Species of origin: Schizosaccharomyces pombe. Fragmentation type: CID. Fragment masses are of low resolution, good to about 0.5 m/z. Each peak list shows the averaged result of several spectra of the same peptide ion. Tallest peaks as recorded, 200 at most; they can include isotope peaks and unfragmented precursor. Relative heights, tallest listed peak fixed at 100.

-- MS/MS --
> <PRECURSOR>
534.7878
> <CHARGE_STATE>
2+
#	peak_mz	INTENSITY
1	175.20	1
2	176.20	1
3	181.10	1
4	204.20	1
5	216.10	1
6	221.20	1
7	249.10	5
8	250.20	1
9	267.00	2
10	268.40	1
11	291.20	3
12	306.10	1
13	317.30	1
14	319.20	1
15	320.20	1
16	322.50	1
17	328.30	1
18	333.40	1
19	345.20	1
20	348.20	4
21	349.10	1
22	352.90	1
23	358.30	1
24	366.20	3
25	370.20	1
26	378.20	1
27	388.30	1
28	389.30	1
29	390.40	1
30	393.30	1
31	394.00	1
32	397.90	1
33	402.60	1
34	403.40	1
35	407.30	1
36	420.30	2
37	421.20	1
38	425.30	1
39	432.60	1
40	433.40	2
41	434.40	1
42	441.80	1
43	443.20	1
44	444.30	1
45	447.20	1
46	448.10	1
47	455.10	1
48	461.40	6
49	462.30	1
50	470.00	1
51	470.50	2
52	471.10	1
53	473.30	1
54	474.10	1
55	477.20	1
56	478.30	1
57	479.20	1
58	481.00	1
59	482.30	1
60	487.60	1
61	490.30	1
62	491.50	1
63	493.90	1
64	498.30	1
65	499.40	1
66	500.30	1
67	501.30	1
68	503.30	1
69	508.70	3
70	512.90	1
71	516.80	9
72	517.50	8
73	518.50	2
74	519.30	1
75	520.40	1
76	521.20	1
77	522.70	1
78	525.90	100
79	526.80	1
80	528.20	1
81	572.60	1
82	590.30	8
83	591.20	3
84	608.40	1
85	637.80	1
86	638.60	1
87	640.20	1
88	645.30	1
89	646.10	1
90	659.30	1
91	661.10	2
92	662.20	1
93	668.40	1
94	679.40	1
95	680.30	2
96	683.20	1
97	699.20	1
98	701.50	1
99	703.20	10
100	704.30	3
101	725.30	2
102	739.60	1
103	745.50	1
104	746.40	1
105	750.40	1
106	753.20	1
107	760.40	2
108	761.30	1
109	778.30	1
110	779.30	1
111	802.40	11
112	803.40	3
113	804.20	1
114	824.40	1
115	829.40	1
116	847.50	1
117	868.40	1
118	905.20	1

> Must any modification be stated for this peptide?
No, nothing to report.

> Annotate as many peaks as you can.
- 291.20: y3 +SGK
- 703.20: y7
- 802.40: y8 +V
- 267.00: b2 +EH
- 366.20: b3 +V
- 249.10: b2-H2O
- 348.20: b3-H2O
- 525.90: parent-H2O 2+
- 704.30: y7 13C
- 803.40: y8 13C

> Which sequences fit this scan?
EHVIEAVSGK
Confidence: near certain, 99%

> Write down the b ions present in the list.
b2 and b3.